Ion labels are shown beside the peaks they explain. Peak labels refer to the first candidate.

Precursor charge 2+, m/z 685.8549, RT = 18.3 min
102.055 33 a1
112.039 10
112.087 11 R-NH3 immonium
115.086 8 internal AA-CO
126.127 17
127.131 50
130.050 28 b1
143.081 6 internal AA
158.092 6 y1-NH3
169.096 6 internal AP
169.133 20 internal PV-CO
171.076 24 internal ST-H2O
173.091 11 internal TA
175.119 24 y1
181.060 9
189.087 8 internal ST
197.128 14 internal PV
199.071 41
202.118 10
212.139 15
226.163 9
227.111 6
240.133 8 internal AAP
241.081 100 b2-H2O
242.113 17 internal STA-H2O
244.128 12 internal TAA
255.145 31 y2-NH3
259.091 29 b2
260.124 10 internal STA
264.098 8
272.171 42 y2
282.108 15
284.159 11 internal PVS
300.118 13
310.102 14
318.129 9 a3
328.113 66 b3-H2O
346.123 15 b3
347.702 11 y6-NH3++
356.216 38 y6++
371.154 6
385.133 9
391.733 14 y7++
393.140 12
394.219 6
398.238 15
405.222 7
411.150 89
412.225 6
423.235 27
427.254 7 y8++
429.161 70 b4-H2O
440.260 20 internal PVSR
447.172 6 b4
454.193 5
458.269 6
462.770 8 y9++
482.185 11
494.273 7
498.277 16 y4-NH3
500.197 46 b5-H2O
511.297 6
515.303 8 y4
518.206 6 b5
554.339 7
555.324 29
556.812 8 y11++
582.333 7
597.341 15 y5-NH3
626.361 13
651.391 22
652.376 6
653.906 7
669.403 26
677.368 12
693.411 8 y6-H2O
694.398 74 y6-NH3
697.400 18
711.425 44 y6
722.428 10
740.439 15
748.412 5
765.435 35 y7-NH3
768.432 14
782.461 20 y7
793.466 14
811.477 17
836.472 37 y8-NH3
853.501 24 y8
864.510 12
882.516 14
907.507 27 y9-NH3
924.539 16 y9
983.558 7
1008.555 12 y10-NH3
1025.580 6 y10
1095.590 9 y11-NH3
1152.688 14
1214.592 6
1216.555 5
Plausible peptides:
1) (ac)-SESTAAAPVSRPR	99%
Modified residues: acetylation on the N-terminus
Share of listed intensity explained: 62%
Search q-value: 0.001
Protein match: Tryptophan--tRNA ligase (trpS, A0AA45L3C2)
Protein positions: 2-14
Observed mass: 1369.695 Da

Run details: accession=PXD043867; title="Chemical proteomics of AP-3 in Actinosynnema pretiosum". The sample was prepared from Actinosynnema pretiosum. The study asks which proteins of the ansamitocin P-3 (AP-3) producer Actinosynnema pretiosum bind its own product. Cell lysates were photo-crosslinked with an AP-3-derived diazirine-alkyne probe (QG-YNE) or a control probe lacking AP-3 (dead-YNE), enriched on streptavidin, and compared by TMT 2-plex in three assays with different UV exposure times. Sample conditions: strain: ATCC 31280; material: mycelium cell lysate; genotype: wild type; extract: photoaffinity probe pull-down, streptavidin enrichment; tmt mix: dead-YNE control probe (126) and QG-YNE AP-3 probe (127). The proteins had been digested by trypsin. Fragmentation was carried out by HCD, with Orbitrap Fusion Lumos as the instrument.